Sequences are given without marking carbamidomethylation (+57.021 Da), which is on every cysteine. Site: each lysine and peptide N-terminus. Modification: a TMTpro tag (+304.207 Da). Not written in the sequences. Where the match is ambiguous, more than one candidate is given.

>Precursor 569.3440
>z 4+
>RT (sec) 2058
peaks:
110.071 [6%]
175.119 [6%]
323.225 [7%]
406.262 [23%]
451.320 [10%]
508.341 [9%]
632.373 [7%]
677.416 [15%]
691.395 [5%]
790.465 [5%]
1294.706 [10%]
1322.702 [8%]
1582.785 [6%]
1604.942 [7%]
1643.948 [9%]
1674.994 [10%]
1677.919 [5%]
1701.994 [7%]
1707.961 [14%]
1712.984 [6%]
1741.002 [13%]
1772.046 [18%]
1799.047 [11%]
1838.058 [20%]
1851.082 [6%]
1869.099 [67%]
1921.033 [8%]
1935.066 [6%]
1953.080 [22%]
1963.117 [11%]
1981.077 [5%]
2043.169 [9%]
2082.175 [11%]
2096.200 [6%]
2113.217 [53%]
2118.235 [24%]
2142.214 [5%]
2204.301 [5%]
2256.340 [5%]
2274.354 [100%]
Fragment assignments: 175.119 (y1); 632.373 (y6); 1674.994 (y13); 1772.046 (y14); 1869.099 (y15); 406.262 (b1); 1851.082 (y15-H2O); 2274.354 (prec)
Top candidate: TPPPSQGKGR(+28.03)GLSLSR, 35%
Observed mass: 2273.347 Da

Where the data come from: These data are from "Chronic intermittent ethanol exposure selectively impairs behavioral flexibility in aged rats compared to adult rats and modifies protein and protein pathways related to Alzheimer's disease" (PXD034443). Material from Rattus norvegicus was analysed. Recorded for this sample: material: hippocampus; time: young adult (8 weeks old at start); tmt mix: ethanol gavage and water gavage rats; fraction: 15. Digestion protease: trypsin. The instrument in this experiment was Q Exactive HF.